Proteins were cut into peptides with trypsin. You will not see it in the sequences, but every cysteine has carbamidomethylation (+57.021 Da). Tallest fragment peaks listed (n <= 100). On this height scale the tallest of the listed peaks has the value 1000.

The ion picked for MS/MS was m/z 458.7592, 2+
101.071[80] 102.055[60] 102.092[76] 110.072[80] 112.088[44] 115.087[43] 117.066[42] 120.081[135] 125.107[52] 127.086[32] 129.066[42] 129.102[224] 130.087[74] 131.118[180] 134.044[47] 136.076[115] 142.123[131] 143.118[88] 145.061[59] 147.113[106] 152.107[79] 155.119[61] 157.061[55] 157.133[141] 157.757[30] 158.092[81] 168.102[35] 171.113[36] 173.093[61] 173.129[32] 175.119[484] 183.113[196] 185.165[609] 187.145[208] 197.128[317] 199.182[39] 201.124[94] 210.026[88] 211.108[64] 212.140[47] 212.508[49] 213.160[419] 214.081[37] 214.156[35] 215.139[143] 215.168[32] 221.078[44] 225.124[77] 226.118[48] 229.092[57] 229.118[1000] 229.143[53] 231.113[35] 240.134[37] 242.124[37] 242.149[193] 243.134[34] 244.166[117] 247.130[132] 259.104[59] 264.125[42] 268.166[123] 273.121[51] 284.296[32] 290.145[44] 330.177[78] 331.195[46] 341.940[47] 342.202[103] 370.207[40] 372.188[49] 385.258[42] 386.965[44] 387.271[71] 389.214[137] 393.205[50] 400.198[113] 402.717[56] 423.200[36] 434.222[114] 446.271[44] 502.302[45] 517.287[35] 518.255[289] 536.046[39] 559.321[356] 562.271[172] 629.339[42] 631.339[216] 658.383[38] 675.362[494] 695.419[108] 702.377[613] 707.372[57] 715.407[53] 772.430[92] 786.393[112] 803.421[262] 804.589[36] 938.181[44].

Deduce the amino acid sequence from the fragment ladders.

The 2+ precursor at m/z 458.7592 corresponds to a neutral mass of 915.504 Da.

The y ions, taken from the C-terminus, build up from water plus a proton (19.018):
y1 175.119: +156.101 = R
y2 290.145: +115.026 = D
y3 389.214: +99.069 = V
y4 518.255: +129.041 = E
y5 631.339: +113.084 = L/I
y6 702.377: +71.038 = A
y7 803.421: +101.044 = T
Last y ion to MH+: 113.09 = L/I

The match is LTAIEVDR (calculated mass 915.503 Da). The mass differences alone cannot distinguish L from I.

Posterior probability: 0.99
Peak labels:
ion	m/z
y(1)	175.119
y(2)	290.145
y(3)	389.214
y(4)	518.255
y(5)	631.339
y(6)	702.377
y(7)	803.421
b(2)	215.139
y(1)-NH3	158.092
y(2)-NH3	273.121
y(3)-NH3	372.188
y(7)-NH3	786.393
b(2)-H2O	197.128
b(3)-H2O	268.166
a(2)	187.145
internal IEV	342.202
immonium E	102.055
immonium R-NH3	112.088
Likely co-fragmented peptide: SGGGVGDVLR (2+, m/z 458.75): b(2) 145.061, b(4) 259.104, y(3) 387.271, y(5) 559.321, y(6) 658.383, y(7) 715.407, y(8) 772.430